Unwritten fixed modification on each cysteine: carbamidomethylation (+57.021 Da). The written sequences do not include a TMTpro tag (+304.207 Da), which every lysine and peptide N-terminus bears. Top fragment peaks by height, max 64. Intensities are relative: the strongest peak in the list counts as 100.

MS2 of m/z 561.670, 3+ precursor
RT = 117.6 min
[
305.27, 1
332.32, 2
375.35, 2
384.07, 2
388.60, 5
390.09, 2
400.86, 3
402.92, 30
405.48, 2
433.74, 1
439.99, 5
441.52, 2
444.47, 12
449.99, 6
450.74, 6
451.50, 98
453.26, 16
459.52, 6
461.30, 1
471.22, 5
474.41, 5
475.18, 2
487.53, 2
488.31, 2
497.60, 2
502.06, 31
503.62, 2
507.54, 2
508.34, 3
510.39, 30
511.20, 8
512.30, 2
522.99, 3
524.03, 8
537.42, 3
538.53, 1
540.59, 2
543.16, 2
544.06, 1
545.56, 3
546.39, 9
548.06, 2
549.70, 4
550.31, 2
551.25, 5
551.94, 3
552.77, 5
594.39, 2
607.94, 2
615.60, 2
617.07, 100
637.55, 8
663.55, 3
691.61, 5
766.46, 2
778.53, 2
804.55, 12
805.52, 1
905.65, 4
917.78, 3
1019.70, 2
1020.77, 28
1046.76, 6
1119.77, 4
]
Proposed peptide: WEALTDVLK
Reliability: 0.99
Alternative assignments: n/a
Share of listed intensity explained: 66%; Backbone bonds with an ion: 6 of 8; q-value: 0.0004; From protein: DNA repair endonuclease XPF (Ercc4, Q9QZD4); Location: 381-389; Organism: Mus musculus; Precursor neutral mass: 1681.988 Da
Peak assignments:
| m/z | ion |
|---|---|
| 390.09 | y4^2+ |
| 402.92 | b4^2+ |
| 444.47 | b5-H2O^2+ |
| 451.50 | y1 |
| 453.26 | b5^2+ |
| 502.06 | b6-H2O^2+ |
| 546.39 | y2-H2O |
| 617.07 | b8^2+ |
| 691.61 | b3 |
| 804.55 | b4 |
| 805.52 | b4 iso1 |
| 905.65 | b5 |
| 1020.77 | b6 |
| 1119.77 | b7 |

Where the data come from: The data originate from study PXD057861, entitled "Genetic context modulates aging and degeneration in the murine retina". The specimen is from Mus musculus. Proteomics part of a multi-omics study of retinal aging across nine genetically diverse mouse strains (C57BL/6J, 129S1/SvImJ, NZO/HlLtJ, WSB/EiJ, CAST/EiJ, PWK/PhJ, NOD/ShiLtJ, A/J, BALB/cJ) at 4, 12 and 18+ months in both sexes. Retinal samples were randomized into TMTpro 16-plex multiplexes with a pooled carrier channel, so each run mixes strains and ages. The digestion used trypsin. MS2 spectra: CID, acquired on Orbitrap Eclipse. Fragments were measured at unit resolution, so match them within 0.5 m/z.